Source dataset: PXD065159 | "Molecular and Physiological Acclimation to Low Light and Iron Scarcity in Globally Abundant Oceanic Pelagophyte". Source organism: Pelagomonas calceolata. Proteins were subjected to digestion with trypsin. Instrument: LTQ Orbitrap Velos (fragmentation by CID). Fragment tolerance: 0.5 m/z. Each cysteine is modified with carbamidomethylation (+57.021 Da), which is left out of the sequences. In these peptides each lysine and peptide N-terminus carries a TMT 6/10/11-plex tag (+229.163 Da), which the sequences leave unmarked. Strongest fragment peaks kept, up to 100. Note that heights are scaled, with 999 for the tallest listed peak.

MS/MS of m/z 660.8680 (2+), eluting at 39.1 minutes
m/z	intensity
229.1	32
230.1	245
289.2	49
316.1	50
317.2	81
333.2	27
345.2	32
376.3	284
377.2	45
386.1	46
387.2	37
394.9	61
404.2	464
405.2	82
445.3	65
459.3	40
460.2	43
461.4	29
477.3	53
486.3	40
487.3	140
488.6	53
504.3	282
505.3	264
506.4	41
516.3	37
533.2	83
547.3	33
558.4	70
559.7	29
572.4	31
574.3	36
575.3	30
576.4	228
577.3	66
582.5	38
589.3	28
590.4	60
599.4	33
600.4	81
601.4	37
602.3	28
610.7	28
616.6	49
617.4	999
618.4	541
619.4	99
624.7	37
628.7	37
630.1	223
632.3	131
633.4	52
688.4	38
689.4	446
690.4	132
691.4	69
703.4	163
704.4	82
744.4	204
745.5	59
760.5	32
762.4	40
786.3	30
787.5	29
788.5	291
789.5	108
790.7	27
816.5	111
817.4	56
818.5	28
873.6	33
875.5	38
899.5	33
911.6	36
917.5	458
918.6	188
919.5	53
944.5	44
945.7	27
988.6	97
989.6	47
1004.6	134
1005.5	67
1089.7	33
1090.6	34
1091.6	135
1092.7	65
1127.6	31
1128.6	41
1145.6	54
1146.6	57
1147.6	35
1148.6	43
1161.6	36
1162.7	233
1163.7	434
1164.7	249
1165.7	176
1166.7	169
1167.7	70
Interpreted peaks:
a1: 289.2
b1: 317.2
y3: 333.2
a2: 376.3
y4 or b2: 404.2
a3: 477.3
b3-18: 487.3
b3: 505.3
b3 M+1: 506.4
y5-17: 516.3
y5: 533.2
a4: 590.4
b4-18: 600.4
b4-18 M+1: 601.4
y6: 632.3
y6 M+1: 633.4
b5: 689.4
b5 M+1: 690.4
y7: 703.4
y7 M+1: 704.4
a6: 760.5
b6: 788.5
b6 M+1: 789.5
y8: 816.5
y8 M+1: 817.4
y9: 917.5
y9 M+1: 918.6
b8: 988.6
b8 M+1: 989.6
y10: 1004.6
y10 M+1: 1005.5
b9: 1089.7
b10-18: 1128.6
b10: 1146.6
b10 M+1: 1147.6
Suggested sequence: SSTIAVEATGR (99%)
Formula: C52[13C]4H98N15[15N]O20 | Monoisotopic mass: 1319.7248 Da | Precursor error: -2.5 ppm | Intensity explained: 41% | Bond coverage: 9 of 10 | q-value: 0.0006 | Measured neutral mass: 1319.721 Da | Order not fixed by the main ion series: E7-A8